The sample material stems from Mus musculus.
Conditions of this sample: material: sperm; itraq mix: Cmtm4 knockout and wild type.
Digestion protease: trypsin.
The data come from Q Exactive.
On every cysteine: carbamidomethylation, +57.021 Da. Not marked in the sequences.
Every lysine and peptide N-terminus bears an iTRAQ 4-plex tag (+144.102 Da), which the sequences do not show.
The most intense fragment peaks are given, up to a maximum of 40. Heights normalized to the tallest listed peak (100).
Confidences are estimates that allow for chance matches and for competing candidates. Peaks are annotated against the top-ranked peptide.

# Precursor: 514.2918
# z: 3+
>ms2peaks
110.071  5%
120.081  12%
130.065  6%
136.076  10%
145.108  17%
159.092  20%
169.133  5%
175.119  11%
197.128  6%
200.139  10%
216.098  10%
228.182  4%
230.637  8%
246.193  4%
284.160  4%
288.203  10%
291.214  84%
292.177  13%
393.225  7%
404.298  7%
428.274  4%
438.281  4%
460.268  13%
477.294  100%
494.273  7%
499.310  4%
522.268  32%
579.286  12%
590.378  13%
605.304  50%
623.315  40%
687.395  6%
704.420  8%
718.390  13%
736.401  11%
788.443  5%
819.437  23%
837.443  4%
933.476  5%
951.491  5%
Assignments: y1 +K = 291.214; y2 +W = 477.294; y3 +I = 590.378; y4 +N = 704.420; b1 +F = 292.177; b2 +T = 393.225; b3 +E = 522.268; b4 +T = 623.315; b5 +L = 736.401; b6 +T = 837.443; b7 +N = 951.491; y2-NH3 = 460.268; y2-NH3++ = 230.637; y4-NH3 = 687.395; y5-NH3 = 788.443; b4-H2O = 605.304; b5-H2O = 718.390; b6-H2O = 819.437; b7-H2O = 933.476; a3 = 494.273; internal TN = 216.098; imm. F = 120.081; imm. W = 159.092; tag ion = 145.108
Proposed peptide: FTETLTNIWK
Reliability: high, 99%
PTMs: only the fixed ones
Chemical formula: C67[13C]6H113N15[15N]2O19
Calculated mass: 1539.8541 Da
Mass error: -0.3 ppm
Matched intensity: 83%
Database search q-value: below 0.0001
Source protein: Interferon-induced very large GTPase 1 (Gvin1, Q80SU7)
Species: Mus musculus
Precursor neutral mass: 1539.854 Da
Order not fixed by the main ion series: none